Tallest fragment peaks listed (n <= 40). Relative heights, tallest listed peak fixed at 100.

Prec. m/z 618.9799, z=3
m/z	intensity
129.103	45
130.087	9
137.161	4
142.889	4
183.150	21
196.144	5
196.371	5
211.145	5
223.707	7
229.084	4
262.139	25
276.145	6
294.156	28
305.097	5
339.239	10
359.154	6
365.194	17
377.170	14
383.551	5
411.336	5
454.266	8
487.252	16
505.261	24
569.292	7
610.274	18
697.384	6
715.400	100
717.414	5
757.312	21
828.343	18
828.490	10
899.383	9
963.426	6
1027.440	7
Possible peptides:
1. GVHAMGGM(ox)AAQIPIKDDK [0.65]
2. GVHAM(ox)GGMAAQIPIKDDK [0.35]
Positional isomers that this scan does not fully resolve.
Protein's organism: Sordaria macrospora
Identified fragments, taking the likeliest candidate: 129.103 = a2, 130.087 = y1-NH3, 183.150 = int IP-CO, 211.145 = int IP, 262.139 = y2, 276.145 = b3-H2O, 294.156 = b3, 339.239 = int PIK, 359.154 = y3-H2O, 365.194 = b4, 377.170 = y3, 454.266 = int PIKD, 487.252 = y4-H2O, 505.261 = y4, 569.292 = int PIKDD, 610.274 = b7, 697.384 = y6-H2O, 715.400 = y6, 757.312 = b8, 828.343 = b9, 828.490 = y7, 899.383 = b10, 1027.440 = b11

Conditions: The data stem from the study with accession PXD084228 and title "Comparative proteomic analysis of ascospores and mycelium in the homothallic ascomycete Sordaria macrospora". Sample origin: Sordaria macrospora. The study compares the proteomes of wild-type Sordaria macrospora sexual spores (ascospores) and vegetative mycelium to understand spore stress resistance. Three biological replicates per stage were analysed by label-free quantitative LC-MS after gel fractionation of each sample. The sample: genotype: wild type; medium: SWG medium. Proteins were cut into peptides with trypsin. Fragmentation was carried out by HCD, with Q Exactive HF as the instrument.